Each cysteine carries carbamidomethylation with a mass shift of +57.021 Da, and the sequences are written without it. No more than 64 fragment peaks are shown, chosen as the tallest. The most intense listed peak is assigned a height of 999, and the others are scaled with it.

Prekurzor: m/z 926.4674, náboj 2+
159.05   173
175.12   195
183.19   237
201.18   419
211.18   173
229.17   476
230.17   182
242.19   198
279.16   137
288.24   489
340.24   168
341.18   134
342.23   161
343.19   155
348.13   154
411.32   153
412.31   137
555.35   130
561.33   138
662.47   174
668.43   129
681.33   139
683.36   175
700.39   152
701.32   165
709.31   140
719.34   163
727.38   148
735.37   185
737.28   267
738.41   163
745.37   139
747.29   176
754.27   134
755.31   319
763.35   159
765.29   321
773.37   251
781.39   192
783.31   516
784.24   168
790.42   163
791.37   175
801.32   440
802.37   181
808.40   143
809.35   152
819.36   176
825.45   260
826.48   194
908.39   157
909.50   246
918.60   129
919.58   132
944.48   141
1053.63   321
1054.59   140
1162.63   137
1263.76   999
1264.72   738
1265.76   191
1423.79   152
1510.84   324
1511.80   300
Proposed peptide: EVISCPIEVYTSADLR
Posterior probability: 99%
Modifications: only the fixed ones; Calculated mass: 1850.9084 Da; Matched intensity: 43%; Backbone bonds with an ion: 10 of 15; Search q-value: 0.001; Protein: Chaperone protein DNAJ, putative (Tb11.02.2880, Q385P6); Protein positions: 638-653; Protein's organism: Trypanosoma brucei
Fragment assignments:
159.05   173 ?
175.12   195 y_1
183.19   237 ?
201.18   419 a_2
211.18   173 b_2-18
229.17   476 b_2
230.17   182 ?
242.19   198 ?
279.16   137 ?
288.24   489 y_2
340.24   168 ?
341.18   134 ?
342.23   161 b_3
343.19   155 ?
348.13   154 ?
411.32   153 b_4-18
412.31   137 ?
555.35   130 ?
561.33   138 y_5
662.47   174 y_6
668.43   129 b_6-18
681.33   139 ?
683.36   175 ?
700.39   152 ?
701.32   165 ?
709.31   140 ?
719.34   163 ?
727.38   148 ?
735.37   185 ?
737.28   267 ?
738.41   163 ?
745.37   139 ?
747.29   176 ?
754.27   134 ?
755.31   319 ?
763.35   159 ?
765.29   321 ?
773.37   251 ?
781.39   192 b_7-18
783.31   516 ?
784.24   168 ?
790.42   163 ?
791.37   175 ?
801.32   440 ?
802.37   181 ?
808.40   143 y_7-17
809.35   152 ?
819.36   176 ?
825.45   260 y_7
826.48   194 ?
908.39   157 ?
909.50   246 ?
918.60   129 ?
919.58   132 ?
944.48   141 ?
1053.63   321 y_9
1054.59   140 y_9 isotope
1162.63   137 a_10
1263.76   999 y_11
1264.72   738 y_11 isotope
1265.76   191 ?
1423.79   152 y_12
1510.84   324 y_13
1511.80   300 y_13 isotope

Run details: Species sampled: Trypanosoma brucei. Sample details: strain: procyclic form 29-13; material: mitochondrial extract; extract: streptavidin pulldown of biotinylated proteins; genotype: RESC8-TurboID, RESC14 RNAi. The enzyme used for digestion was trypsin. Data were collected with HCD fragmentation on Orbitrap Fusion Lumos. Fragment tolerance: 0.5 m/z.